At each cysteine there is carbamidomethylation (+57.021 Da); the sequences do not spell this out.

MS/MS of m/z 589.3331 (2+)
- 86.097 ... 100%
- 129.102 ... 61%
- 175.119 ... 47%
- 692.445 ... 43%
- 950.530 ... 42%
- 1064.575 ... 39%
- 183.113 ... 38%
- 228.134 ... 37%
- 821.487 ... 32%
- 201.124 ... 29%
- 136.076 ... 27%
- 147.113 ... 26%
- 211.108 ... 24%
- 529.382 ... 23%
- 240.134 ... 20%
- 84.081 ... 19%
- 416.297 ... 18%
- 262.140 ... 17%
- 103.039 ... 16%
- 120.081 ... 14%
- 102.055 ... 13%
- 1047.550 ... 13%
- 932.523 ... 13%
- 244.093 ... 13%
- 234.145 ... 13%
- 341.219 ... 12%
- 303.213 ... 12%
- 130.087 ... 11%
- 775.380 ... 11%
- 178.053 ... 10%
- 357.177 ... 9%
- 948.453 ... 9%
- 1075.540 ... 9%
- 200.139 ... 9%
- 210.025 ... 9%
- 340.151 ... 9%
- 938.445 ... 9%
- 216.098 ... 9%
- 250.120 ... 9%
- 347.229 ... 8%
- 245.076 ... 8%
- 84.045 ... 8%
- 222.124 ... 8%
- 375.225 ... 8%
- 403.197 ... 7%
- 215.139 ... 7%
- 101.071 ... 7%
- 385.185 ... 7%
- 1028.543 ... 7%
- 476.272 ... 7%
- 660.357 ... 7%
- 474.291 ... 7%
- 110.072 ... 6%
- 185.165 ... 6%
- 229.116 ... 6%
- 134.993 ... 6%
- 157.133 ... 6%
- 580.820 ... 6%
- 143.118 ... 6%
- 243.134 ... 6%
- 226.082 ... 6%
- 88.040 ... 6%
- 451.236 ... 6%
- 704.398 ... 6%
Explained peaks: 175.119 (y1), 303.213 (y2), 416.297 (y3), 529.382 (y4), 692.445 (y5), 821.487 (y6), 950.530 (y7), 1064.575 (y8), 228.134 (b2), 357.177 (b3), 932.523 (y7-H2O), 1047.550 (y8-NH3), 211.108 (b2-NH3), 340.151 (b3-NH3), 200.139 (a2), 580.820 (p-NH3^2), 216.098 (int NE-CO), 226.082 (int NE-H2O), 244.093 (int NE), 84.045 (imm E-H2O), 84.081 (imm K-NH3), 86.097 (imm L/I), 102.055 (imm E), 136.076 (imm Y)
Peptide call: LNEEYLIKR
Estimated probability: 99%
Chemical formula: C53H88N14O16
Monoisotopic mass: 1176.6503 Da
Matched intensity: 55%
Bond coverage: 8 of 8
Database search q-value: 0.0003
Protein: Acetyl-CoA carboxylase (ACC1, Q00955)
Neutral mass: 1176.652 Da
Residues the ladder does not order: none

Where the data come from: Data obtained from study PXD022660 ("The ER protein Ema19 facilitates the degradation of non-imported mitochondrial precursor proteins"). Organisms in this study: Chlamydomonas reinhardtii and Saccharomyces cerevisiae. Yeast grown in full glucose medium, glass-bead lysis, GFP-Trap pull-down, on-bead trypsin digest, C18 stage tips; 30 cm C18 column, 90 min gradient, Q Exactive HF, data-dependent top15 HCD. Sample conditions: material: cell lysate; medium: full medium with 2% glucose; extract: GFP-Trap co-immunoprecipitation, on-bead tryptic digest. Cleavage enzyme: trypsin. Acquisition was done on Q Exactive HF. Note that fragments of known charge are reported as if singly charged.